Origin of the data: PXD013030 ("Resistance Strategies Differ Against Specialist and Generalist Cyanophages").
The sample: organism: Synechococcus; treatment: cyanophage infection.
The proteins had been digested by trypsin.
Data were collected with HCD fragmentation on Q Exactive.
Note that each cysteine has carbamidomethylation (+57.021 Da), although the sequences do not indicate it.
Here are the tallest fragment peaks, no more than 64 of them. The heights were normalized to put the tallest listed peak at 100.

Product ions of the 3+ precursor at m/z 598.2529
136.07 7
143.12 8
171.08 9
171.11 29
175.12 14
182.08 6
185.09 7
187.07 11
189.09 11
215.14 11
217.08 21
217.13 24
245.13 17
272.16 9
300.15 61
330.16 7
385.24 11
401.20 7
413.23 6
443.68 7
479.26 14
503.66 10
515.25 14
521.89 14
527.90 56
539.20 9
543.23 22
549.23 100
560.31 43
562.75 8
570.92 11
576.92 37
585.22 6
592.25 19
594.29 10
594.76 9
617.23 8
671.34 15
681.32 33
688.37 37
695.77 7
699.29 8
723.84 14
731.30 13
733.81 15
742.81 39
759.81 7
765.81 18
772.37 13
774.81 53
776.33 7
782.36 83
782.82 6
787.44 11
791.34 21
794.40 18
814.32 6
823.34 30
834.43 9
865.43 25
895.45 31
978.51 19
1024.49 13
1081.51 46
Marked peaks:
175.12 y(1)
560.31 y(5)
688.37 y(6)
787.44 y(7)
695.77 y(12)^2
731.30 y(13)^2
774.81 y(14)^2
823.34 y(15)^2
549.23 y(15)^3
245.13 b(2)
671.34 y(6)-NH3
699.29 y(13)-CH4SO^2
742.81 y(14)-CH4SO^2
765.81 y(14)-H2O^2
791.34 y(15)-CH4SO^2
217.13 a(2)
576.92 prec-CH4SO^3
592.25 prec-H2O^3
Top candidate: FPSASDM(+15.99)ESVQGSIQR with a calcium ion in place of two protons (+37.947 Da) (unlocalised) (90%)
Measured neutral mass: 1791.737 Da